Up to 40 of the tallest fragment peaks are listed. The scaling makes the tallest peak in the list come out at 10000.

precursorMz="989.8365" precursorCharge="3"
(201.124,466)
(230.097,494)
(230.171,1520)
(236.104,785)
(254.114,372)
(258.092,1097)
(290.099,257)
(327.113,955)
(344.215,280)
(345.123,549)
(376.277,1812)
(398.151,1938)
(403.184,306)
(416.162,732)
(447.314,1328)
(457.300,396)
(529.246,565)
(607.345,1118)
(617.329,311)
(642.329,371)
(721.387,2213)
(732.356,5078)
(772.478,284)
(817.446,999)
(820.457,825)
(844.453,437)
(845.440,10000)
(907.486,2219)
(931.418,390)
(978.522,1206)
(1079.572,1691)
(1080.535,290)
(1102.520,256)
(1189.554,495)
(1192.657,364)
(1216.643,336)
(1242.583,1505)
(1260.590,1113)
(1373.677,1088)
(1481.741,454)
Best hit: [TMT6plex]-NLC[Carbamidomethyl]N[Deamidated]IPC[Carbamidomethyl]SALLSSDITASVNC[Carbamidomethyl]AK[TMT6plex] (prob. 99%)
Molecular formula: C118[13C]8H213N31[15N]2O42S3
Monoisotopic mass: 2966.4917 Da
Precursor error: -1.4 ppm
Intensity explained: 90%
From protein: Lysozyme C (LYZ, P00698)
Residues: 92-114
Observed mass: 2966.488 Da
Residues whose order the peaks leave open: P6-C7, S12-D14
Labelled peaks:
int(LS) 201.124
int(PC[Carbamidomethyl]-CO) 230.097
intact tag 230.171
int(PC[Carbamidomethyl]) 258.092
int(SSD) 290.099
int(PC[Carbamidomethyl]S-H2O) 327.113
b1 344.215
int(PC[Carbamidomethyl]S) 345.123
y1 376.277
int(LSSD) 403.184
int(PC[Carbamidomethyl]SA) 416.162
y2 447.314
b2 457.300
int(PC[Carbamidomethyl]SAL) 529.246
y3 607.345
b3 617.329
int(PC[Carbamidomethyl]SALL) 642.329
y4 721.387
b4 732.356
a5 817.446
y5 820.457
b5 845.440
y6 907.486
y7 978.522
y8 1079.572
b7 1102.520
b8 1189.554
y9 1192.657
b9-H2O 1242.583
b9 1260.590
b10 1373.677
y12 1481.741

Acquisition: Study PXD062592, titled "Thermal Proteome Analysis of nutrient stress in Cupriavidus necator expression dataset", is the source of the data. organism=Cupriavidus necator H16. Conditions of this sample: strain: H16; material: cells. Proteins were proteolysed with trypsin. Which instrument? Q Exactive. Where isotope peaks gave a fragment's charge, it was converted to its singly charged m/z.